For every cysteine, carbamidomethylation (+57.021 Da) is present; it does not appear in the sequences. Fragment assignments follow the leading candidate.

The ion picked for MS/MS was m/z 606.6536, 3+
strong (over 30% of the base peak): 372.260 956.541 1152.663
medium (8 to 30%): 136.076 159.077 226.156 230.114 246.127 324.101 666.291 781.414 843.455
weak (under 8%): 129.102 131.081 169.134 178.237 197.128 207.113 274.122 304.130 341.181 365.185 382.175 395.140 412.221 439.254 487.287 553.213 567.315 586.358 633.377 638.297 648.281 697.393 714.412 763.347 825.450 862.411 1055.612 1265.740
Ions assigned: 129.102 [y1-H2O], 131.081 [a2], 136.076 [Y immonium], 159.077 [b2], 169.134 [int(PV-CO)], 197.128 [int(PV)], 226.156 [int(PK)], 230.114 [b3], 246.127 [int(CI-CO)], 274.122 [int(CI)], 324.101 [int(YC)], 341.181 [int(DPK)], 372.260 [y3], 395.140 [int(AYC)], 439.254 [int(PVLE)], 487.287 [y4], 553.213 [b5], 567.315 [int(PVLEQ)], 586.358 [y5], 633.377 [y11 2+], 638.297 [a6], 648.281 [b6-H2O], 666.291 [b6], 697.393 [y6-NH3], 714.412 [y6], 763.347 [b7], 825.450 [y7-H2O], 843.455 [y7], 862.411 [b8], 956.541 [y8], 1055.612 [y9], 1152.663 [y10], 1265.740 [y11]
Hits:
1. TGAYCIPVLEQVDPKK (99%)
Backbone bonds with an ion: 11 of 15; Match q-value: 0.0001

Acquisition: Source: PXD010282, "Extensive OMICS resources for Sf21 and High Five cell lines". Species in the dataset: Spodoptera frugiperda and Trichoplusia ni. Recorded for this sample: strain: High Five; material: cells; extract: tryptic peptides, high pH reversed-phase prefractionated; method: MaxQuant Andromeda peak list, HCD FTMS. The protease here was trypsin. The peak lists were processed by MaxQuant, which moves fragments of known charge to their 1+ m/z.